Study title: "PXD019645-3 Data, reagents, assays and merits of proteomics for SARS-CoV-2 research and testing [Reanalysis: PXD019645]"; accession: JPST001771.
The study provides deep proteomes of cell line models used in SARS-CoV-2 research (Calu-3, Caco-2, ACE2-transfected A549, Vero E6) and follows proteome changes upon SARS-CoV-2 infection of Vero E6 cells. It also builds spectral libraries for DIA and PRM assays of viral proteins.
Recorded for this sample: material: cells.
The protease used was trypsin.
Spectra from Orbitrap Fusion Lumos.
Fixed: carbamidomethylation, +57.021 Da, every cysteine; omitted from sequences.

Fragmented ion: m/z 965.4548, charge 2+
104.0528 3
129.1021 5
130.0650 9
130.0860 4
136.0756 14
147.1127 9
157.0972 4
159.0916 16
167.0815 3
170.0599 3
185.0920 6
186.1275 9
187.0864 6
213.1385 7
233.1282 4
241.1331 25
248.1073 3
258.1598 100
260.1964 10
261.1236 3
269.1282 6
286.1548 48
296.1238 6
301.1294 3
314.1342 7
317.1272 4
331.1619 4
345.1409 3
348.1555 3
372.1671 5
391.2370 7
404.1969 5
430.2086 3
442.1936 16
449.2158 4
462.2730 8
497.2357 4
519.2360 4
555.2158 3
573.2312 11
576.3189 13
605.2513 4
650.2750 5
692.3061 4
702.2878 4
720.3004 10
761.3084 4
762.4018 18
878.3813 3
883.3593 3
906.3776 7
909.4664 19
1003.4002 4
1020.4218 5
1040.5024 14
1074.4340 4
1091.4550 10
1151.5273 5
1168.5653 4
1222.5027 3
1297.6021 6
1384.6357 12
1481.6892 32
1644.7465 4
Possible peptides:
1. WVYPSEQMFWNAMLK, confident, 99%
Chemical formula: C92H128N20O22S2; Calculated mass: 1928.8953 Da; Share of listed intensity explained: 76%; Backbone bonds with an ion: 13 of 14; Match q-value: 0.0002; Order not shown by the fragments: W1-V2
Peaks accounted for: M immonium (104.0528), y1-H2O (129.1021), y1-NH3 (130.0860), Y immonium (136.0756), y1 (147.1127), internal-PS-CO (157.0972), W immonium (159.0916), internal-PS-H2O (167.0815), internal-PS (185.0920), internal-YP-CO (233.1282), a2 (258.1598), y2 (260.1964), internal-YP (261.1236), b2 (286.1548), internal-PSE-H2O (296.1238), internal-WN (301.1294), internal-PSE (314.1342), internal-NAM (317.1272), internal-SEQ (345.1409), internal-YPS (348.1555), internal-WNA (372.1671), y3 (391.2370), internal-NAML (430.2086), internal-PSEQ (442.1936), b3 (449.2158), y4 (462.2730), internal-FWNA (519.2360), internal-PSEQM (573.2312), y5 (576.3189), internal-PSEQMF (720.3004), y6 (762.4018), y7 (909.4664), y8 (1040.5024), y9-NH3 (1151.5273), y9 (1168.5653), y10 (1297.6021), y11 (1384.6357), y12 (1481.6892), y13 (1644.7465)